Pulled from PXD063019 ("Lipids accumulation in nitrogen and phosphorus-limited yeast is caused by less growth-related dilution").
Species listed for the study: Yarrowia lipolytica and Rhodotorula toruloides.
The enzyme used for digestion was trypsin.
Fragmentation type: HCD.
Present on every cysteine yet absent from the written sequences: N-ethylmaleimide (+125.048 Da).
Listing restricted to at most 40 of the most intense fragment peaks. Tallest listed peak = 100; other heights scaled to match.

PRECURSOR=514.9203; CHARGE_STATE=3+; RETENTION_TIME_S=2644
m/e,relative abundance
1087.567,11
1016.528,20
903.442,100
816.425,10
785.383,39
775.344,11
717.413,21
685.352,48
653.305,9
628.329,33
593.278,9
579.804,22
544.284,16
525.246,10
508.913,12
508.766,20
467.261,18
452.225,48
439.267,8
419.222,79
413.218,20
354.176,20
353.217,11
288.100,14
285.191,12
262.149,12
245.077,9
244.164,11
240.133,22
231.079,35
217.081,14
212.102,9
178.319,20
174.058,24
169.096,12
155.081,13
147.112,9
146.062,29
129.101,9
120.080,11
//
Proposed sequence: [Acetyl]-MGGPAALPNVHDGHK
P(correct): 0.99
Formula: C66H103N21O20S; Error: -1.2 ppm; Share of listed intensity explained: 70%; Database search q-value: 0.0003; Observed mass: 1541.739 Da; Order taken from the database: P8-V10, H11-H14
Assigned peaks: 129.101 [y1-H2O], 146.062 [a1], 147.112 [y1], 155.081 [internal GP], 169.096 [internal PA], 174.058 [b1], 212.102 [internal PN], 231.079 [b2], 240.133 [internal PAA], 288.100 [b3], 353.217 [internal PAAL], 419.222 [y12^3], 452.225 [y8^2], 508.766 [y9^2], 508.913 [precursor-H2O^3], 544.284 [y10^2], 579.804 [y11^2], 593.278 [y5], 628.329 [y12^2], 685.352 [y14^2], 903.442 [y8], 1016.528 [y9], 1087.567 [y10]